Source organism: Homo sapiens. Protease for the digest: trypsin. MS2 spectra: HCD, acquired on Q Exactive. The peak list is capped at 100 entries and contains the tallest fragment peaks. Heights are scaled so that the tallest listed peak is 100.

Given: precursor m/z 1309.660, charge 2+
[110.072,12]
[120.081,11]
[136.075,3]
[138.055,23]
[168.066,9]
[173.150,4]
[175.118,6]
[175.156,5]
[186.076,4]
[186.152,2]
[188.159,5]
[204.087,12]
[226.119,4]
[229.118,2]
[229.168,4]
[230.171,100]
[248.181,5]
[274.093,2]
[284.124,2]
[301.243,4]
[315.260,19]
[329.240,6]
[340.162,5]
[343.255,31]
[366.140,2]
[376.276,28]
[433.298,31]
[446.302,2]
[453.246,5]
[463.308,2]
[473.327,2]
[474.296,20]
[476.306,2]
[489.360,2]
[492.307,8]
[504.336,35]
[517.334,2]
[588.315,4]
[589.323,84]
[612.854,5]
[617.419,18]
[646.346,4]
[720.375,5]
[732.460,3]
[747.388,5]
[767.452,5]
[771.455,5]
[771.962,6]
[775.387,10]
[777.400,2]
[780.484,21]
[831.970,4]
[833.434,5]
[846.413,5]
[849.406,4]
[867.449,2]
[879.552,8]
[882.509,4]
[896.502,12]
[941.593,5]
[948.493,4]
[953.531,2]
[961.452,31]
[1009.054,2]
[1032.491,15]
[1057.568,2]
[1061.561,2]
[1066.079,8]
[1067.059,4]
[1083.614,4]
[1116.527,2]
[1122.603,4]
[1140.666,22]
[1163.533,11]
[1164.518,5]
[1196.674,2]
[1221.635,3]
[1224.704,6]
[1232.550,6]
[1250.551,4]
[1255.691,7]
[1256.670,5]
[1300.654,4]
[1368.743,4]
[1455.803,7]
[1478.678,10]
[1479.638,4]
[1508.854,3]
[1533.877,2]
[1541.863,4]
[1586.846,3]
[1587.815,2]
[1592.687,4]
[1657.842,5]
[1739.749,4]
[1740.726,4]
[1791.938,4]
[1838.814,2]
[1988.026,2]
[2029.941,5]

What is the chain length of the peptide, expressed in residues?
It contains 21 residues.

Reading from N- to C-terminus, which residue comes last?
Lysine (K).

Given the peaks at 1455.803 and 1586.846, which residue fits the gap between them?
Delta = 131.043; match: methionine (M) (residue mass 131.040).

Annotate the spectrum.
120.081 immonium F; 136.075 immonium Y; 229.118 int(LD); 230.171 whole tag; 315.260 a1+; 343.255 b1+; 376.276 y1+; 433.298 y2+; 446.302 a2+; 474.296 b2+; 504.336 y3+; 589.323 b3+; 617.419 y4+; 646.346 b4+; 747.388 a5+; 775.387 b5+; 780.484 y5+; 879.552 y6+; 961.452 b7+; 1032.491 b8+; 1140.666 y9+; 1163.533 b9+; 1232.550 b10-H2O+; 1250.551 b10+; 1255.691 y10+; 1300.654 precursor-H2O++; 1455.803 y12+; 1478.678 b12+; 1586.846 y13+

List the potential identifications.
- (+229.16)-IMN(+0.98)GEADAMSLDGGFVYIAGK(+229.16): 0.90

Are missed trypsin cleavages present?
Zero missed sites.